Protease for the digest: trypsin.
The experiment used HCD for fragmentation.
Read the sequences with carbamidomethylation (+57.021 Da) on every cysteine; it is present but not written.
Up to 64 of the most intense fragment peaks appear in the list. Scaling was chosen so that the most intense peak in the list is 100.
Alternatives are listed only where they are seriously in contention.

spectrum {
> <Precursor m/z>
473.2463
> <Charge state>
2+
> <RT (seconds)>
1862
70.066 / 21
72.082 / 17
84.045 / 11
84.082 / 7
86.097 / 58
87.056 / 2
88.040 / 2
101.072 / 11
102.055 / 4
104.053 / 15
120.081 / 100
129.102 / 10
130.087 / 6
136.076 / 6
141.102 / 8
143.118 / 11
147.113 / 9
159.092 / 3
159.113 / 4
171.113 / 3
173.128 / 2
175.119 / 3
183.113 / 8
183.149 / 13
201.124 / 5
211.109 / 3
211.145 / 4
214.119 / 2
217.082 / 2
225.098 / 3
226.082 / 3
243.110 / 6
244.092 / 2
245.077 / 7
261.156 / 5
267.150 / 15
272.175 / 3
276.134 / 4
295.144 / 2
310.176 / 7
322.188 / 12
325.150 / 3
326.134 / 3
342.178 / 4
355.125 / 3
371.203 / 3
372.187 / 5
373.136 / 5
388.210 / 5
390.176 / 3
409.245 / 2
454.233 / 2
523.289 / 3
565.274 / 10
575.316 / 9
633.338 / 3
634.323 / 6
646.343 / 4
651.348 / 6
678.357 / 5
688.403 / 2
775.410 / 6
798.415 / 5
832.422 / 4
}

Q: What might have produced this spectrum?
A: FFQNVYK
P(correct): 99%

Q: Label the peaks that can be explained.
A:
  147.11 y(1)
  310.18 y(2)
  409.25 y(3)
  523.29 y(4)
  651.35 y(5)
  798.42 y(6)
  295.14 b(2)
  129.10 y(1)-H2O
  130.09 y(1)-NH3
  634.32 y(5)-NH3
  267.15 a(2)
  342.18 int QNV
  390.18 int FQN
  72.08 imm V
  84.05 imm Q-NH3
  84.08 imm K-NH3
  87.06 imm N
  101.07 imm Q
  120.08 imm F
  136.08 imm Y

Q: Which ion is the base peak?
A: You are looking at imm F at m/z 120.081, which corresponds to the immonium ion of phenylalanine.

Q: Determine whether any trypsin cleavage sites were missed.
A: The peptide contains none.

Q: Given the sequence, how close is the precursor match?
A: +2.6 ppm, based on a calculated m/z of 473.2451.